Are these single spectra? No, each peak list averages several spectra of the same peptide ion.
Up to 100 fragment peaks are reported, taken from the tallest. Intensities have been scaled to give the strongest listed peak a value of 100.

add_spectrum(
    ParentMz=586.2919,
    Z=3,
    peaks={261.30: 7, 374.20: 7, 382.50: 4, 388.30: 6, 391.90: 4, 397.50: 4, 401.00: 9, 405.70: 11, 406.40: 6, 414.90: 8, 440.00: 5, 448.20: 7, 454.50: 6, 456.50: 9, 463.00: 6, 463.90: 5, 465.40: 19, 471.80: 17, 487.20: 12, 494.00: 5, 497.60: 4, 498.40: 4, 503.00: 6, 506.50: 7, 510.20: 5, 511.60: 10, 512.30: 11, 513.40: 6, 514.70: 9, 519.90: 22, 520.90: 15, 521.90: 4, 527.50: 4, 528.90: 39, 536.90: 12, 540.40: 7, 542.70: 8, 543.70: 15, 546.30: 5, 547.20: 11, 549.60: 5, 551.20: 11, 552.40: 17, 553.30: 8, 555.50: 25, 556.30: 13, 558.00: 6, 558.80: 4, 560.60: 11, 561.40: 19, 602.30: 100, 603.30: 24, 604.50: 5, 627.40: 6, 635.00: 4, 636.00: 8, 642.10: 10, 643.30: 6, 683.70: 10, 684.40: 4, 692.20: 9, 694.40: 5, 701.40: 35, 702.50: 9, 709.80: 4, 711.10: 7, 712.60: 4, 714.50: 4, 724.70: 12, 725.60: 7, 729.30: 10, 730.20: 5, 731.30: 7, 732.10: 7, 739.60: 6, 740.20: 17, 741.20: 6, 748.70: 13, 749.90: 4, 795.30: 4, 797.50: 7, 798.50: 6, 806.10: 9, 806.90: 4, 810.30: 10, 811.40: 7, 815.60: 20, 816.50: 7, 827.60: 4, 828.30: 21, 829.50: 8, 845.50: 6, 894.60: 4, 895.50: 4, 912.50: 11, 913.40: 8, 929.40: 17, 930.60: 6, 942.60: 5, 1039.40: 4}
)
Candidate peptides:
1. NFHNESVNNVDLINK, probability 99%
Modified residues: none
Chemical formula: C75H117N23O26
Intensity explained: 43%
From protein: Putative inorganic pyrophosphatase C3A12.02 (SPAC3A12.02, P87118)
Stretches of unproven order: N1-E5, I13-N14
Labelled peaks: 374.20 is y3, 405.70 is b7-H2O^2+, 414.90 is b7^2+, 465.40 is y8^2+, 471.80 is b8^2+, 487.20 is y4, 514.70 is y9^2+, 519.90 is b9-H2O^2+, 528.90 is b9^2+, 602.30 is y5, 603.30 is y5 13C, 642.10 is b5, 692.20 is b12^2+, 701.40 is y6, 702.50 is y6 13C, 729.30 is b6, 730.20 is b6 13C, 748.70 is b13^2+ or y13^2+, 806.10 is b14^2+, 810.30 is b7-H2O, 811.40 is b7-H2O 13C, 828.30 is b7, 929.40 is y8, 930.60 is y8 13C

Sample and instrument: This sample is of Schizosaccharomyces pombe origin. The spectra were recorded with CID fragmentation. Fragment tolerance: 0.5 m/z.